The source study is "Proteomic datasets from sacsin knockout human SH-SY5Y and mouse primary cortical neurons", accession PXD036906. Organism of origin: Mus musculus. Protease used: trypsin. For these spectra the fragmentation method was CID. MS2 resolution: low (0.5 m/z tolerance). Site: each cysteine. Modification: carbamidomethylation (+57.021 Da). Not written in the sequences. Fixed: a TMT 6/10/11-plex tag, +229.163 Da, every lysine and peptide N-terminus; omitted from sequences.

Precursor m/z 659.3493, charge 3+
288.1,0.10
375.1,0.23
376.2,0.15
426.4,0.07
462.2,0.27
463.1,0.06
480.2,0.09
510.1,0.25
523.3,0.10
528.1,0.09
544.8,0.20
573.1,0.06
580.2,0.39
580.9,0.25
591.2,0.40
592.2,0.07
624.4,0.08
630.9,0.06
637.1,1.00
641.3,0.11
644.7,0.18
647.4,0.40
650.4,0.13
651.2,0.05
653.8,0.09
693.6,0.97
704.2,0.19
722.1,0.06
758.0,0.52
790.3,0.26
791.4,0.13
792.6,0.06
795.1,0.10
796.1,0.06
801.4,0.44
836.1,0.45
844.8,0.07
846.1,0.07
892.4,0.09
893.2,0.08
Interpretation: ACQEQIEALLESSLR
Confidence: 99%
Modifications: only the fixed ones
Elemental formula: C80[13C]4H143N22[15N]O29S
Calculated mass: 1975.0247 Da
Precursor error: +0.7 ppm
Explained intensity: 67%
Bond coverage: 8 of 14
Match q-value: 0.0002
From protein: G1/S-specific cyclin-D1 (Ccnd1, P25322)
Organism: Mus musculus
Peak labels: 288.1 (y2), 375.1 (y3), 462.2 (y4), 591.2 (y5), 704.2 (y6), 480.2 (b6++), 544.8 (b7++), 580.2 (b8++), 637.1 (b9++), 693.6 (b10++), 758.0 (b11++), 801.4 (b12++), 844.8 (b13++), 573.1 (y5-H2O), 836.1 (b13-H2O++), 892.4 (b14-H2O++), 463.1 (y4 13C), 592.2 (y5 13C)